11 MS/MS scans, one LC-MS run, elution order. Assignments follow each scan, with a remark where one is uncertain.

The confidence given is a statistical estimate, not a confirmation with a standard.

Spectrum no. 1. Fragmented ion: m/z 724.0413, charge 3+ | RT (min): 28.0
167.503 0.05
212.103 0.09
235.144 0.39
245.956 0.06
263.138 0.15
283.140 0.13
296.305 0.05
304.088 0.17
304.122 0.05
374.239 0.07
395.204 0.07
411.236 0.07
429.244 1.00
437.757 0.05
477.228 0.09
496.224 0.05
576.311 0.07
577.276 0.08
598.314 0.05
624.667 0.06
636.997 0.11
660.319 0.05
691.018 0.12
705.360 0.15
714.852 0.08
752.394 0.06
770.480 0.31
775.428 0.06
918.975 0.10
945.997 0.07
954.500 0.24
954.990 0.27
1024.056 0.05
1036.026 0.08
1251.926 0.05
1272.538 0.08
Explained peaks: 374.239 (y3 +NLK), 770.480 (y7), 775.428 (y14++), 918.975 (y17++ +GTE), 954.500 (y18++ +A), 1036.026 (y19++ +Y), 691.018 (y19+++), 263.138 (b2 +VY), 1272.538 (b12), 945.997 (y18-NH3++), 235.144 (a2)
Leading candidate: VYAGTEHGQEAQ[+0.9840]KPTVVNLK
Assignment confidence: 0.45
Other candidates: VYAGTEHGQ[+0.9840]EAQKPTVVNLK (0.40); none of these (0.15)
The fragments leave the site open.
Protein match: Large ribosomal subunit protein uL13 (rplM, A0A1H4MS37); Location: 129-148

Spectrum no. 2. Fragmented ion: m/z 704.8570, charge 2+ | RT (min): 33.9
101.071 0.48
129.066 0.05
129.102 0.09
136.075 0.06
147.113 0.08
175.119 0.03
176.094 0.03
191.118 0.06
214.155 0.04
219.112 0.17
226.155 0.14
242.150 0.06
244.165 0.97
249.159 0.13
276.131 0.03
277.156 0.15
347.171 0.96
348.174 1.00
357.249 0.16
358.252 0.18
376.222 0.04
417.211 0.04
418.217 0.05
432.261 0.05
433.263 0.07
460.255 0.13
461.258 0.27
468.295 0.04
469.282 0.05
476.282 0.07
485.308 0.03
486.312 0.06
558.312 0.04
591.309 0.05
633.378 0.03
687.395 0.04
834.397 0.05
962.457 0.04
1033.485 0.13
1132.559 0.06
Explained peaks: 175.119 (y1 +R), 476.282 (y4 +STL), 591.309 (y5 +N[+0.9840]), 834.397 (y7 +QD), 962.457 (y8 +Q), 1033.485 (y9 +A), 1132.559 (y10 +V), 277.156 (b2 +IY), 376.222 (b3 +V), 249.159 (a2), 101.071 (imm Q), 136.075 (imm Y)
Leading candidate: IYVAQQDN[+0.9840]STLR
Assignment confidence: 0.90
Intensity explained: 21%

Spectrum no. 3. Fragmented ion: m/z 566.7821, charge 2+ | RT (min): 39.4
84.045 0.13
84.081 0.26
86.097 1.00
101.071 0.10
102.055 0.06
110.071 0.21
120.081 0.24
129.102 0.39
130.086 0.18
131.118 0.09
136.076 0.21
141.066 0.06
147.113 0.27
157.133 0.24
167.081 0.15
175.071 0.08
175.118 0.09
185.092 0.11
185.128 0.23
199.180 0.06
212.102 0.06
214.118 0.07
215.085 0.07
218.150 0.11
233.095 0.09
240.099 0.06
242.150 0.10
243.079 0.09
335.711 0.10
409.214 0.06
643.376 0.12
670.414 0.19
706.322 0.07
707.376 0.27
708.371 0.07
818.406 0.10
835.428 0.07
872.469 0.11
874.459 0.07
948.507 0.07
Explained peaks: 147.113 (y1 +K), 218.150 (y2 +A), 670.414 (y6), 335.711 (y6++), 872.469 (y8 +DS), 129.102 (y1-H2O), 130.086 (y1-NH3), 243.079 (b2-H2O), 102.055 (a1), 233.095 (a2), 84.045 (imm E-H2O), 84.081 (imm K-NH3), 86.097 (imm L/I)
Leading candidate: EMDSPE[+14.0157]LVAK
Assignment confidence: 0.35
Other candidates: none of these (0.65)

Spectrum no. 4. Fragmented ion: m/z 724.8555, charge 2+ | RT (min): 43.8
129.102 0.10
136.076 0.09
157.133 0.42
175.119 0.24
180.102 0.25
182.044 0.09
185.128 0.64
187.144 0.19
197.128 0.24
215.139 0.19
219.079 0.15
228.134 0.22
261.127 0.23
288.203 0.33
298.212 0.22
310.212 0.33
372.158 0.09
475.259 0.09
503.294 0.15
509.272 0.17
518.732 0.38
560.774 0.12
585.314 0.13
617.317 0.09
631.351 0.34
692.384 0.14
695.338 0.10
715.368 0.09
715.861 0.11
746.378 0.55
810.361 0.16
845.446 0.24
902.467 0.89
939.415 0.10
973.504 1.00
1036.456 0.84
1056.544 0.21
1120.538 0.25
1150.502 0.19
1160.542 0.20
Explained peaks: 509.272 (y4), 695.338 (y6 +AD), 810.361 (y7 +D), 1036.456 (y9 +PE), 518.732 (y9++), 1150.502 (y10 +N), 185.128 (b2 +AL), 298.212 (b3 +L), 129.102 (y1-H2O), 157.133 (a2), 136.076 (imm Y)
Leading candidate: ALLNPEDADAYQK selected as M+1
Assignment confidence: 0.99
Intensity explained: 31%

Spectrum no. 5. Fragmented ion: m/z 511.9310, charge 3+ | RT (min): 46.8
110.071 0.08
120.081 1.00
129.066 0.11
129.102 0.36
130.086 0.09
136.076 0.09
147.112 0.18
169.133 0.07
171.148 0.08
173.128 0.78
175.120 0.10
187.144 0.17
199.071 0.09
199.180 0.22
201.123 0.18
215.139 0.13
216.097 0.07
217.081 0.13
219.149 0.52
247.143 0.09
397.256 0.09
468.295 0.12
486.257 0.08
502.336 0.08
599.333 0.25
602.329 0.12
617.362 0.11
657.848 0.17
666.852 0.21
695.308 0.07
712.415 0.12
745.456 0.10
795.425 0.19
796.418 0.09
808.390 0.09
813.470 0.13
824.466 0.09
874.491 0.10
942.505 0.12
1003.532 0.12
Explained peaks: 147.112 (y1 +K), 397.256 (y3 +HI), 468.295 (y4 +A), 599.333 (y5 +M), 712.415 (y6 +I), 813.470 (y7 +T), 942.505 (y8 +E), 247.143 (b2 +FV), 129.102 (y1-H2O), 130.086 (y1-NH3), 219.149 (a2), 216.097 (internal-GAS), 110.071 (imm H), 120.081 (imm F)
Leading candidate: FVGASEETIMAHIK selected as M+1
Assignment confidence: 0.99
Intensity explained: 46%

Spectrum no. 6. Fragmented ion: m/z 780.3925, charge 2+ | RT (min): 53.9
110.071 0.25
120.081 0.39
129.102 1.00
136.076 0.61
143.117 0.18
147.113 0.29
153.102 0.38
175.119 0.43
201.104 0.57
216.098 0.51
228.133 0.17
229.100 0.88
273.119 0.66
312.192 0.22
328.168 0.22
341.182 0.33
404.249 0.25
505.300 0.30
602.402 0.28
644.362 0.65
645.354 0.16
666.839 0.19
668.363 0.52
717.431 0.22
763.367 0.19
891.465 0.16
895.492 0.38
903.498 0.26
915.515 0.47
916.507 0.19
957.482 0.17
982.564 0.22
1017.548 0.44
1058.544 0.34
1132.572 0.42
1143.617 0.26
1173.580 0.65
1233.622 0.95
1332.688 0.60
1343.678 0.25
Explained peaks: 147.113 (y1 +K), 404.249 (y4 +SGL), 505.300 (y5 +T), 668.363 (y6 +Y), 895.492 (y8 +NI), 1058.544 (y9 +Y), 1173.580 (y10 +D), 1343.678 (y12 +GL), 216.098 (b2 +TN), 273.119 (b3 +G), 129.102 (y1-H2O), 136.076 (imm Y)
Leading candidate: TNGLDYNIYTSGLK selected as M+1
Assignment confidence: 0.99
Intensity explained: 37%

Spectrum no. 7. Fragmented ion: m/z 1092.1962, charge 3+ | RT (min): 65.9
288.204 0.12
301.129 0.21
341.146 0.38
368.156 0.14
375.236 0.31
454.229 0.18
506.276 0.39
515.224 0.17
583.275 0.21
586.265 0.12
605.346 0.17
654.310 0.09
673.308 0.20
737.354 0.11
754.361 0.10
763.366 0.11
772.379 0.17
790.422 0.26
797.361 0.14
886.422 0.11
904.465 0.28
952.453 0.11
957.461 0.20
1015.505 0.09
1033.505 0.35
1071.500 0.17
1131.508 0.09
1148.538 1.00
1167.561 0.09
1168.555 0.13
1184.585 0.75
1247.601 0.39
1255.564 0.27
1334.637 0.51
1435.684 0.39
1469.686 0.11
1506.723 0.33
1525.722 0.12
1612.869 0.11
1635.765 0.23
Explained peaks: 288.204 (y2 +LR), 375.236 (y3 +S), 506.276 (y4 +M), 605.346 (y5 +V), 790.422 (y7 +GQ), 904.465 (y8 +N), 1033.505 (y9 +E), 1148.538 (y10 +D), 1247.601 (y11 +V), 1334.637 (y12 +S), 1435.684 (y13 +T), 1506.723 (y14 +A), 1635.765 (y15 +E), 301.129 (b2 +YH), 673.308 (b5 +SWV), 772.379 (b6 +V), 886.422 (b7 +N), 957.461 (b8 +A), 1071.500 (b9 +N), 1184.585 (b10 +L), 1015.505 (y9-H2O), 1131.508 (y10-NH3), 754.361 (b6-H2O), 1167.561 (b10-NH3), 341.146 (internal-PNE), 454.229 (internal-LPNE), 583.275 (internal-PNELE), 654.310 (internal-PNELEA), 1168.555 (b10-NH3 isotope)
Leading candidate: YHSWVVNANLPNELEATSVDENGQVMSLR selected as M+2
Assignment confidence: 0.65
Other candidates: YHSWVVNANLPN[+0.9840]ELEATSVDENGQVMSLR selected as M+1 (0.35)
The extra dalton could be deamidation or an isotope peak.

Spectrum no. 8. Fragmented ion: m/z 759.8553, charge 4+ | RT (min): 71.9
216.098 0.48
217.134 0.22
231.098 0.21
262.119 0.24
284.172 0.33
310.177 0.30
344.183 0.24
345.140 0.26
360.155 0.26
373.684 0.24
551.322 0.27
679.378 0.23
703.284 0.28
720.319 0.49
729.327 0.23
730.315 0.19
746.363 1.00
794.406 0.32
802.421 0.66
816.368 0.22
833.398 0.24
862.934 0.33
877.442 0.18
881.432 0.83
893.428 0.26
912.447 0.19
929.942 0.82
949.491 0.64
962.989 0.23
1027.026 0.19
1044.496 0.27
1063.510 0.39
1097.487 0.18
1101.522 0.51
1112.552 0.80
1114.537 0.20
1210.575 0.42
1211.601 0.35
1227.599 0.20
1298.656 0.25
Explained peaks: 284.172 (y2 +HK), 802.421 (y7), 949.491 (y8 +F), 1112.552 (y9 +Y), 262.119 (b2 +FN), 833.398 (b7), 703.284 (b6-NH3), 816.368 (b7-NH3), 360.155 (internal-DPF)
Leading candidate: FNWNSAISQDPFDNSTVYFGSQFVHK selected as M+1
Assignment confidence: 0.85
Other candidates: none of these (0.15)
Intensity explained: 26%

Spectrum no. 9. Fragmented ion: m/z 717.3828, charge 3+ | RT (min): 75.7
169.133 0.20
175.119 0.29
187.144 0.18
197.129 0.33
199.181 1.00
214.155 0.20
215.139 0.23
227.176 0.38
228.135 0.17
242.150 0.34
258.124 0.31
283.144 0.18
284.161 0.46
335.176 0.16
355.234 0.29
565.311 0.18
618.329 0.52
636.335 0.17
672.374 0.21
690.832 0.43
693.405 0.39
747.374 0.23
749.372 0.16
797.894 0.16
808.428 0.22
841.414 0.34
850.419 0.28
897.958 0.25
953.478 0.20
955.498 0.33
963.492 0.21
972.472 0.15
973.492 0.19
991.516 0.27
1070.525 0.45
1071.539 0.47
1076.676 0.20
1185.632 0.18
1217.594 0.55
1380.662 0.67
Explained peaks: 175.119 (y1 +R), 565.311 (y4 +YNI), 693.405 (y5 +K), 808.428 (y6 +D), 955.498 (y7 +F), 1070.525 (y8 +D), 1217.594 (y9 +F), 1380.662 (y10 +Y), 690.832 (y10++), 747.374 (y11++ +I), 797.894 (y12++ +T), 841.414 (y13++ +S), 897.958 (y14++ +L), 227.176 (b2 +LL), 355.234 (b3 +Q), 953.478 (y15-NH3++), 199.181 (a2), 187.144 (internal-TI-CO), 197.129 (internal-TI-H2O), 214.155 (internal-LQ-CO), 215.139 (internal-TI), 228.135 (internal-NI), 242.150 (internal-LQ)
Leading candidate: LLQLSTIYFDFDKYNIR selected as M+1
Assignment confidence: 0.99
Intensity explained: 64%

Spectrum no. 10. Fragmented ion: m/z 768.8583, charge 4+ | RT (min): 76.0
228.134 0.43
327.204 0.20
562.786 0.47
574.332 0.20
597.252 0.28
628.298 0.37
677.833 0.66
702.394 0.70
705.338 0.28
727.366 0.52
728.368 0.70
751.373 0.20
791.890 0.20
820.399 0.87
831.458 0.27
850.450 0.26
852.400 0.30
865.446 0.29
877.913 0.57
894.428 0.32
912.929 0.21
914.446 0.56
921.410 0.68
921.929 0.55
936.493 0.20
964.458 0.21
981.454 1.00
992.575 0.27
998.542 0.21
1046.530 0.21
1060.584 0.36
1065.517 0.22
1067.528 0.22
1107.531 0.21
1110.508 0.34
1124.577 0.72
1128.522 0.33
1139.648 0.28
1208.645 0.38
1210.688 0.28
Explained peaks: 562.786 (y8++), 628.298 (y9++ +M), 677.833 (y10++ +V), 727.366 (y11++ +V), 791.890 (y12++ +E), 820.399 (y13++ +G), 877.913 (y14++ +N[+0.9840]), 705.338 (b6), 852.400 (b7 +F), 981.454 (b8 +E), 1128.522 (b9 +F), 1107.531 (y8-NH3), 1110.508 (b9-H2O)
Leading candidate: SGFYHLFEFTSN[+0.9840]GEVVMPYEQEFRR selected as M+2
Assignment confidence: 0.90
Intensity explained: 40%

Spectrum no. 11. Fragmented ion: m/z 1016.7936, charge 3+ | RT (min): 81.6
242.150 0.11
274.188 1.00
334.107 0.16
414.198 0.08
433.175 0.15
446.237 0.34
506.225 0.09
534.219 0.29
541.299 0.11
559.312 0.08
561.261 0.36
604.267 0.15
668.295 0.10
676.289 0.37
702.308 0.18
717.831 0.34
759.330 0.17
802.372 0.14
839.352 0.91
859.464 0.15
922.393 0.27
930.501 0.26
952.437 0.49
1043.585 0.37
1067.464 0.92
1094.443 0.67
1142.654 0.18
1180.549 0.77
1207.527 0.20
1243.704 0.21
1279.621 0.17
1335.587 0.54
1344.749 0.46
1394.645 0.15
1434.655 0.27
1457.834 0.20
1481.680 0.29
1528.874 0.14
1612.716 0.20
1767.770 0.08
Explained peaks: 274.188 (y2 +VR), 446.237 (y4 +GD), 561.261 (y5 +D), 676.289 (y6 +D), 839.352 (y7 +Y), 952.437 (y8 +I), 1067.464 (y9 +D), 1180.549 (y10 +L), 1279.621 (y11 +V), 1394.645 (y12 +D), 1481.680 (y13 +S), 1612.716 (y14 +M), 534.219 (b5), 702.308 (b7 +PA), 759.330 (b8 +G), 922.393 (b9 +Y), 1094.443 (b11 +GD), 1207.527 (b12 +L), 1335.587 (b13 +Q), 1434.655 (b14 +V), 506.225 (a5), 242.150 (internal-LQ), 334.107 (internal-MSD), 414.198 (internal-GDLQ), 433.175 (internal-VMSD)
Leading candidate: YPSDAPAGYGDLQVMSDVLDIYDDGDVR selected as M+2
Assignment confidence: 0.90
Other candidates: PYSDAPAGYGDLQVMSDVLDIYDDGDVR selected as M+2 (0.05)
The order of two neighbouring residues is in doubt.
Intensity explained: 75%

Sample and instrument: The sample was prepared from Maribacter sp. MAR_2009_72. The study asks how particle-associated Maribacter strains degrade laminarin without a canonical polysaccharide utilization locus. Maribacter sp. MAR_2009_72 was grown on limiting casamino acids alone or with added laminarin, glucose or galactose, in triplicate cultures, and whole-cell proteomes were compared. The sample: strain: MAR_2009_72 (DSM 29384); material: cells; medium: HaHa_100V with 0.3 g/L casamino acids; treatment: galactose; dose: 2 g/L; time: harvest at OD600 0.25. Digest: trypsin. Instrument and fragmentation method: Q Exactive HF, HCD.